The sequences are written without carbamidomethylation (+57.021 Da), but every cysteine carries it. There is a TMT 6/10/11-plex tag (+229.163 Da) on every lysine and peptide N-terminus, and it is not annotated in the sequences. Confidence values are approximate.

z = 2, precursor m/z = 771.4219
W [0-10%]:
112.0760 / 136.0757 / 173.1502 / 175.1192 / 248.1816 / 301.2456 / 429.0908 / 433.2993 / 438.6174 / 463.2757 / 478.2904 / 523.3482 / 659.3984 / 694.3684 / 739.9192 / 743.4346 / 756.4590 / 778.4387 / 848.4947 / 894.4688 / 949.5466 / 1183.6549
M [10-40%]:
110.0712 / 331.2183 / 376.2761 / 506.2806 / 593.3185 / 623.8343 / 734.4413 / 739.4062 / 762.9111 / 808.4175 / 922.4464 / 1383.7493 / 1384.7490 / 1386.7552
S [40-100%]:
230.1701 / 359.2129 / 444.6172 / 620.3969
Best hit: EFSTNNPFK
Certainty: 99%
PTMs: only the fixed ones
Calculated monoisotopic mass: 1540.8291 Da
Mass error: +0.1 ppm
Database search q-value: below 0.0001
Protein match: Chromodomain-helicase-DNA-binding protein 4 (Chd4, E9PU01)
Precursor neutral mass: 1540.829 Da
Stretches of unproven order: none
Annotation: 230.1701 intact tag; 331.2183 a1; 359.2129 b1; 376.2761 y1; 478.2904 a2; 506.2806 b2; 523.3482 y2; 593.3185 b3; 620.3969 y3; 694.3684 b4; 734.4413 y4; 762.9111 prec-NH3++; 808.4175 b5; 848.4947 y5; 922.4464 b6; 949.5466 y6

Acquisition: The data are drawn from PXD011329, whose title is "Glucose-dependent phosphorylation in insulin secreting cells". The sample material stems from Rattus norvegicus. Recorded for this sample: strain: INS-1E; material: cell lysate; medium: Krebs-Ringer bicarbonate HEPES buffer; multiplexed conditions: high glucose 16.7 mM and low glucose 2.5 mM at 5, 30 and 60 min. Protease used: trypsin. Acquisition instrument: LTQ Orbitrap Elite.